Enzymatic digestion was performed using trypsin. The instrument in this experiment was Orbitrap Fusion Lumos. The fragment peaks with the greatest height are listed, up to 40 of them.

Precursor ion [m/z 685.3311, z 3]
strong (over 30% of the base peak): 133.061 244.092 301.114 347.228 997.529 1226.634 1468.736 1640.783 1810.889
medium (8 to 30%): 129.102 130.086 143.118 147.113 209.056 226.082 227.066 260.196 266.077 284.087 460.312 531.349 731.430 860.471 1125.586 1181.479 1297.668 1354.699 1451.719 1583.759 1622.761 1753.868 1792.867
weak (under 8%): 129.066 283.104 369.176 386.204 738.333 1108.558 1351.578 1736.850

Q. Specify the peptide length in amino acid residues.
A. Its length is 20 residues.

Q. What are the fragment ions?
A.
129.066: internal GA
129.102: y1-H2O
130.086: y1-NH3
147.113: y1
226.082: b2-H2O
227.066: b2-NH3
244.092: b2
260.196: y2
283.104: b3-H2O
284.087: b3-NH3
301.114: b3
347.228: y3
460.312: y4
531.349: y5
731.430: y7
860.471: y8
997.529: y9
1108.558: y10-NH3
1125.586: y10
1226.634: y11
1297.668: y12
1354.699: y13
1451.719: y14-NH3
1468.736: y14
1583.759: y15
1622.761: y16-H2O
1640.783: y16
1736.850: y17-NH3
1753.868: y17
1792.867: y18-H2O
1810.889: y18

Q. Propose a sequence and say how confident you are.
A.
1) DQGLGDNGATQHEAEALSLK (0.99)

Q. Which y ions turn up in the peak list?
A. y1, y2, y3, y4, y5, y7, y8, y9, y10, y11, y12, y13, y14, y15, y16, y17 and y18.

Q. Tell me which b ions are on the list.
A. b2 and b3.

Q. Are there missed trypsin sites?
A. Missed cleavages: none.